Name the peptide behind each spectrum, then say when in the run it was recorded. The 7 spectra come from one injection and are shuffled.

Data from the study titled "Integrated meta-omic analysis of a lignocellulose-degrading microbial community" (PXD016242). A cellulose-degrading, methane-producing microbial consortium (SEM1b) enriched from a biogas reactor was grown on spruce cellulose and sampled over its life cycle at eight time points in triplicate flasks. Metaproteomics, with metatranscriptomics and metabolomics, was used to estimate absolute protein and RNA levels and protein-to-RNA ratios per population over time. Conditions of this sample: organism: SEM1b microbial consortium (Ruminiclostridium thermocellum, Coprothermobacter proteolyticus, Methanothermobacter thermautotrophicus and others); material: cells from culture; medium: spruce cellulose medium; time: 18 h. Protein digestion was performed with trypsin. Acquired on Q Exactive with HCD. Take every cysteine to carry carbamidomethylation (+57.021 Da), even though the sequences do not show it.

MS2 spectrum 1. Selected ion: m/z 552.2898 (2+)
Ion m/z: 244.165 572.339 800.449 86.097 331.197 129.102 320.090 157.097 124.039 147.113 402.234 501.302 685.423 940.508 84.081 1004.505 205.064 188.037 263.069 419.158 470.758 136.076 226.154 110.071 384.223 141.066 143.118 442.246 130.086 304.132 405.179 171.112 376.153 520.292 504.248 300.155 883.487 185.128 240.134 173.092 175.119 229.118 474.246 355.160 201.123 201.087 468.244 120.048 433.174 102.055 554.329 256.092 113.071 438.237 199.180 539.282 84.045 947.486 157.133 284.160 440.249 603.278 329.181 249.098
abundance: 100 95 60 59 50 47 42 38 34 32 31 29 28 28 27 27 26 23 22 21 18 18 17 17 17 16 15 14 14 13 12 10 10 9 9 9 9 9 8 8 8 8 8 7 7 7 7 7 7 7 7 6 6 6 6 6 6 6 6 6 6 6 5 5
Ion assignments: 147.113 y1; 244.165 y2; 331.197 y3; 402.234 y4; 501.302 y5; 572.339 y6; 685.423 y7; 800.449 y8; 947.486 y9; 474.246 y9 2+; 1004.505 y10; 157.097 b2; 304.132 b3; 419.158 b4; 603.278 b6; 130.086 y1-NH3; 226.154 y2-H2O; 384.223 y4-H2O; 554.329 y6-H2O; 883.487 y9-CH4SO; 442.246 y9-CH4SO 2+; 940.508 y10-CH4SO; 240.134 b3-CH4SO; 355.160 b4-CH4SO; 468.244 b5-CH4SO; 539.282 b6-CH4SO; 129.102 a2; 520.292 prec-CH4SO 2+; 143.118 internal-AV-CO; 157.133 internal-IA-CO; 171.112 internal-AV; 185.128 internal-IA; 201.123 internal-DI-CO; 205.064 internal-GM(+15.99); 229.118 internal-DI; 263.069 internal-M(+15.99)D; 300.155 internal-DIA; 320.090 internal-GM(+15.99)D; 329.181 internal-AVAS; 376.153 internal-M(+15.99)DI; 433.174 internal-GM(+15.99)DI; 84.081 imm(K-NH3); 86.097 imm(L/I)
Peptide: VGM(+15.99)DIAVASPK
Probability: 0.99
Elution time: 12.7 minutes

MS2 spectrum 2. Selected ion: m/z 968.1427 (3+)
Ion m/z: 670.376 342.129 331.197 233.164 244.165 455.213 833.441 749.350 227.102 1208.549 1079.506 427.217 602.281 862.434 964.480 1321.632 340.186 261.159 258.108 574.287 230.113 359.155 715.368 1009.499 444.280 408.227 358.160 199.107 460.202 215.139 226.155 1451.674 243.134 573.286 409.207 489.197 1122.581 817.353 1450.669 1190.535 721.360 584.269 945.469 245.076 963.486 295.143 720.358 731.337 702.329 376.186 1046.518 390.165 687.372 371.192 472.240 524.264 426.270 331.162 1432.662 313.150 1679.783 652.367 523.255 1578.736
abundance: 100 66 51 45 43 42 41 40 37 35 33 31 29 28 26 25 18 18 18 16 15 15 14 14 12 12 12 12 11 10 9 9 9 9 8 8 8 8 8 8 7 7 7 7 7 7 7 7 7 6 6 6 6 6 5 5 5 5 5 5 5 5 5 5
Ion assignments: 244.165 y2; 331.197 y3; 444.280 y4; 670.376 y6; 833.441 y7; 964.480 y8; 1079.506 y9; 1208.549 y10; 1321.632 y11; 1450.669 y12; 1578.736 y13; 1679.783 y14; 261.159 b2; 602.281 b5; 715.368 b6; 862.434 b7; 1009.499 b8; 1122.581 b9; 226.155 y2-H2O; 426.270 y4-H2O; 652.367 y6-H2O; 1190.535 y10-H2O; 1432.662 y12-H2O; 584.269 b5-H2O; 233.164 a2; 574.287 a5; 687.372 a6; 199.107 internal-PE-CO; 215.139 internal-IT; 227.102 internal-PE; 230.113 internal-TQ; 243.134 internal-EL; 245.076 internal-ED; 258.108 internal-QE; 295.143 internal-FF; 313.150 internal-TTQ-H2O; 331.162 internal-TTQ; 340.186 internal-LPE; 342.129 internal-PED; 358.160 internal-EDI; 359.155 internal-TQE; 371.192 internal-QEL; 376.186 internal-DIF; 390.165 internal-YPE; 408.227 internal-IFF; 427.217 internal-PELS; 455.213 internal-LPED; 460.202 internal-TTQE; 472.240 internal-TQEL; 489.197 internal-LEDM; 523.255 internal-DIFF; 749.350 internal-PEDIFF; 1451.674 y12 isotope
Peptide: FLPEDIFFITTQELEDMYPELSPK
Probability: 0.99
Elution time: 80.5 minutes

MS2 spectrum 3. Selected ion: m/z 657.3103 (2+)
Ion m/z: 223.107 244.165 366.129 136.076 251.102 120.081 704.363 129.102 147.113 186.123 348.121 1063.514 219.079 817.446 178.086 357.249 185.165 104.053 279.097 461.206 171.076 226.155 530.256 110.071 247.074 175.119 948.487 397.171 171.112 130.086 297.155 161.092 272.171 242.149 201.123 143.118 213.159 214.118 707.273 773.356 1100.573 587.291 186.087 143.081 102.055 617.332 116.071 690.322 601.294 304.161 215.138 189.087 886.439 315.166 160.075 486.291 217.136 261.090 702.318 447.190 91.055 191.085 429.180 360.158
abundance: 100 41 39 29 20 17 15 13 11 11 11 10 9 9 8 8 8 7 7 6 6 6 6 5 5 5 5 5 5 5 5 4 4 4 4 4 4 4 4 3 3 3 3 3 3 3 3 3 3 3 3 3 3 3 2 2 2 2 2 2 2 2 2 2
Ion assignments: 147.113 y1; 244.165 y2; 357.249 y3; 486.291 y4; 617.332 y5; 704.363 y6; 817.446 y7; 948.487 y8; 1063.514 y9; 251.102 b2; 366.129 b3; 129.102 y1-H2O; 130.086 y1-NH3; 226.155 y2-H2O; 348.121 b3-H2O; 223.107 a2; 191.085 internal-SM-CO; 201.123 internal-LS; 219.079 internal-SM; 247.074 internal-DM; 261.090 internal-ME; 279.097 internal-YD; 360.158 internal-DML; 447.190 internal-DMLS; 461.206 internal-LSME; 102.055 imm(E); 104.053 imm(M); 136.076 imm(Y)
Peptide: SYDMLSMELPK
Probability: 0.99
Elution time: 31.0 minutes

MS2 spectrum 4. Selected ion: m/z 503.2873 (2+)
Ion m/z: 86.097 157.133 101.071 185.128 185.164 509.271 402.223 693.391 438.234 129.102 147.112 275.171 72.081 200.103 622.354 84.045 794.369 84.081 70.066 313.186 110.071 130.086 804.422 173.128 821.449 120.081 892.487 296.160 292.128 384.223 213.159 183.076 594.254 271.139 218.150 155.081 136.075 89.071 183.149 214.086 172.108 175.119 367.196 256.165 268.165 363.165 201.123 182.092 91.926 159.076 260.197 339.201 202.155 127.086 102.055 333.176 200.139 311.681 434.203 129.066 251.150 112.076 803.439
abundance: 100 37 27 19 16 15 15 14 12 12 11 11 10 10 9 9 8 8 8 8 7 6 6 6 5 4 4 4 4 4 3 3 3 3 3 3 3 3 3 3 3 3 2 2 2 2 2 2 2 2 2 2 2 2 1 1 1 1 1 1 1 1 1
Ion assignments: 147.112 y1; 218.150 y2; 275.171 y3; 438.234 y4; 509.271 y5; 622.354 y6; 311.681 y6 2+; 693.391 y7; 821.449 y8; 892.487 y9; 185.128 b2; 313.186 b3; 384.223 b4; 129.102 y1-H2O; 130.086 y1-NH3; 200.139 y2-H2O; 201.123 y2-NH3; 804.422 y8-NH3; 296.160 b3-NH3; 367.196 b4-NH3; 157.133 a2; 129.066 internal-GA; 172.108 internal-AQ-CO; 200.103 internal-AQ; 256.165 internal-AIA; 271.139 internal-AQA; 292.128 internal-AYG; 363.165 internal-AYGA; 84.045 imm(Q-NH3); 84.081 imm(K-NH3); 86.097 imm(L/I); 101.071 imm(Q); 136.075 imm(Y)
Peptide: LAQAIAYGAK
Probability: 0.90
Elution time: 13.2 minutes

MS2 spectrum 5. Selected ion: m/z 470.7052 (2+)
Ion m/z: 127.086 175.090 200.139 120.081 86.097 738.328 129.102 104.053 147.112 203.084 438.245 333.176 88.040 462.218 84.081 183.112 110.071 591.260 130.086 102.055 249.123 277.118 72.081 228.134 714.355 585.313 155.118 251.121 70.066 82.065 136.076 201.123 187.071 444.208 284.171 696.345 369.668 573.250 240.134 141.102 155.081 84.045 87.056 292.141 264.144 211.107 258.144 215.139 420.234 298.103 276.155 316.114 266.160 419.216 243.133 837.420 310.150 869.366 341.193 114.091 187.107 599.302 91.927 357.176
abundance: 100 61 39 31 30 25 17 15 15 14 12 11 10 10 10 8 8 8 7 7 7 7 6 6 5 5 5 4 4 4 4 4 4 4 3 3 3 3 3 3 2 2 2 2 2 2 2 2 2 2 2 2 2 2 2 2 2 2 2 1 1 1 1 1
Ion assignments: 147.112 y1; 276.155 y2; 333.176 y3; 462.218 y4; 591.260 y5; 738.328 y6; 369.668 y6 2+; 869.366 y7; 203.084 b2; 129.102 y1-H2O; 130.086 y1-NH3; 258.144 y2-H2O; 444.208 y4-H2O; 573.250 y5-H2O; 175.090 a2; 298.103 internal-EEG-H2O; 316.114 internal-EEG; 84.045 imm(E-H2O); 84.081 imm(K-NH3); 102.055 imm(E); 104.053 imm(M); 120.081 imm(F)
Peptide: AMFEEGEK
Probability: 0.90
Elution time: 12.5 minutes

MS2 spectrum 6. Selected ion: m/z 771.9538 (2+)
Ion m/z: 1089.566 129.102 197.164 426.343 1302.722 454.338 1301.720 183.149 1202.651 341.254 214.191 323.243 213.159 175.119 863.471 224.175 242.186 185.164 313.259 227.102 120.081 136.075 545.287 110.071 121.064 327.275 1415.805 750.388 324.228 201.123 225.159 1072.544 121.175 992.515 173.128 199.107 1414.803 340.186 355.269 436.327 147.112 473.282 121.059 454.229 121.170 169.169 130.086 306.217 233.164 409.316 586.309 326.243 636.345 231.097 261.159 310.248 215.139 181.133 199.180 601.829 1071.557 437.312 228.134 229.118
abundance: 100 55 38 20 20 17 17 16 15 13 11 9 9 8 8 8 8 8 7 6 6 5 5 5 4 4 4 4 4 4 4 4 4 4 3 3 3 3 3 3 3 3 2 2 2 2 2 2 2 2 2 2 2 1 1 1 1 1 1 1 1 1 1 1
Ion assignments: 175.119 y1; 473.282 y4; 636.345 y5; 750.388 y6; 863.471 y7; 992.515 y8; 1089.566 y9; 545.287 y9 2+; 1202.651 y10; 601.829 y10 2+; 1301.720 y11; 1414.803 y12; 242.186 b2; 341.254 b3; 454.338 b4; 1071.557 y9-H2O; 1072.544 y9-NH3; 224.175 b2-H2O; 225.159 b2-NH3; 323.243 b3-H2O; 324.228 b3-NH3; 436.327 b4-H2O; 437.312 b4-NH3; 214.191 a2; 313.259 a3; 426.343 a4; 185.164 internal-IV-CO; 199.107 internal-PE-CO; 213.159 internal-IV; 227.102 internal-PE; 228.134 internal-IN; 326.243 internal-IVI; 340.186 internal-IPE; 454.229 internal-PEIN; 136.075 imm(Y); 1302.722 y11 isotope; 1415.805 y12 isotope
Peptide: KIVIPEINYGQLR
Probability: 0.99
Elution time: 23.8 minutes

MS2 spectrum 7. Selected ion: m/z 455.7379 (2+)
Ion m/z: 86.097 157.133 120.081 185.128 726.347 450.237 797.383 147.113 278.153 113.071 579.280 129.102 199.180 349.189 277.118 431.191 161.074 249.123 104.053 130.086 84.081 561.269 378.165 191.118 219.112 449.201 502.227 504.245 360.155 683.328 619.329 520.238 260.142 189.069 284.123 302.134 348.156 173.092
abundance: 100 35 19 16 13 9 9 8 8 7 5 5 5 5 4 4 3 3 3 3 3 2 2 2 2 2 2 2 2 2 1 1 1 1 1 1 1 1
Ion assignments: 147.113 y1; 278.153 y2; 349.189 y3; 450.237 y4; 579.280 y5; 726.347 y6; 797.383 y7; 185.128 b2; 129.102 y1-H2O; 130.086 y1-NH3; 260.142 y2-H2O; 561.269 y5-H2O; 157.133 a2; 173.092 internal-TA; 191.118 internal-AF-CO; 219.112 internal-AF; 249.123 internal-FE-CO; 277.118 internal-FE; 284.123 internal-ETA-H2O; 302.134 internal-ETA; 348.156 internal-AFE; 360.155 internal-FET-H2O; 378.165 internal-FET; 449.201 internal-AFET; 84.081 imm(K-NH3); 86.097 imm(L/I); 104.053 imm(M); 120.081 imm(F)
Peptide: LAFETAMK
Probability: 0.99
Elution time: 17.0 minutes